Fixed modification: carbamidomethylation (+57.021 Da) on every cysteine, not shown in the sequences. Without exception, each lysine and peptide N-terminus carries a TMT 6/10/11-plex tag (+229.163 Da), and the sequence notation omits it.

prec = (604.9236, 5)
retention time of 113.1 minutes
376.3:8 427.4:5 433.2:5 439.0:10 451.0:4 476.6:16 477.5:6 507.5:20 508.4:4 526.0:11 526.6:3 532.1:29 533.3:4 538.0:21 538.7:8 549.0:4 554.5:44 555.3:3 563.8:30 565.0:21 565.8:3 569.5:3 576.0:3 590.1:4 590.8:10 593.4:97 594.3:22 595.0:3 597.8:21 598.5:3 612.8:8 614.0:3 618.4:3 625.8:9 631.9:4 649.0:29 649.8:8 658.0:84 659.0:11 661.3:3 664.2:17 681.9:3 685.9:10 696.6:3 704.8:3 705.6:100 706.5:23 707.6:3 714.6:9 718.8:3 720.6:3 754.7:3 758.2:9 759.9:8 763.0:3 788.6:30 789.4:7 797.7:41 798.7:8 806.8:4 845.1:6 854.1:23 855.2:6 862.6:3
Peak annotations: 376.3 is y1 | 507.5 is y7^2+ | 593.4 is y9^2+ | 649.0 is b11^2+ | 658.0 is y10^2+ | 661.3 is b5 | 705.6 is b12^2+ | 714.6 is y11^2+ | 758.2 is y12^2+ | 759.9 is b20^3+ | 788.6 is b14-H2O^2+ | 797.7 is b14^2+ | 854.1 is b15^2+ or y14-H2O^2+
Best match: MEGGGAEVHAQLPSLEGDLRGPDVK
Chance of being right: 99%
Modifications: only the fixed ones; Theoretical neutral mass: 3019.5803 Da; Error: +0.4 ppm; Share of listed intensity explained: 51%; Protein: Neuroblast differentiation-associated protein AHNAK (AHNAK, Q09666); Taxon: Homo sapiens; Observed mass: 3019.582 Da

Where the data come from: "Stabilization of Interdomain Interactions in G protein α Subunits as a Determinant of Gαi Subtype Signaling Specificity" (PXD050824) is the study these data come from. Species: Homo sapiens. The protease here was trypsin. Data were collected with CID fragmentation on Orbitrap Fusion. The fragment scans are low resolution (about ±0.5 m/z).